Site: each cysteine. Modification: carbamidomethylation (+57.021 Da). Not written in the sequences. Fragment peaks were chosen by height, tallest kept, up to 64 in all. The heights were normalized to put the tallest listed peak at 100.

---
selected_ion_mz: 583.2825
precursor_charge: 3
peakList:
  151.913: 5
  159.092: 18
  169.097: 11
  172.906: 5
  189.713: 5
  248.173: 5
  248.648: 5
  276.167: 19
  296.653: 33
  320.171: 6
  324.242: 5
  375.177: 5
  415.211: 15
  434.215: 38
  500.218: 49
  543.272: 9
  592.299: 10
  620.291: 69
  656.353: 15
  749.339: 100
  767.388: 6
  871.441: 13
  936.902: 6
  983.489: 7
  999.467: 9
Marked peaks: y3 415.211 | y4 543.272 | y5 656.353 | y7 871.441 | b2 320.171 | b3 434.215 | b4 620.291 | b5 749.339 | b5++ 375.177 | y6-NH3 767.388 | a4 592.299 | imm W 159.092
Suggested sequence: RYNWEQSQLQHMK 0.99
Mods: none
Elemental formula: C76H114N24O22S
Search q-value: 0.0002
Stretches of unproven order: R1-Y2, S7-Q8, H11-K13

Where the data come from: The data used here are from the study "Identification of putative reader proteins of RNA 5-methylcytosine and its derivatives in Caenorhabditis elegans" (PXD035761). The origin of the sample is Caenorhabditis elegans. Protein digestion was performed with trypsin. Note that the instrument was Q Exactive. Fragment m/z values are singly charged equivalents where a charge could be assigned, and as recorded otherwise.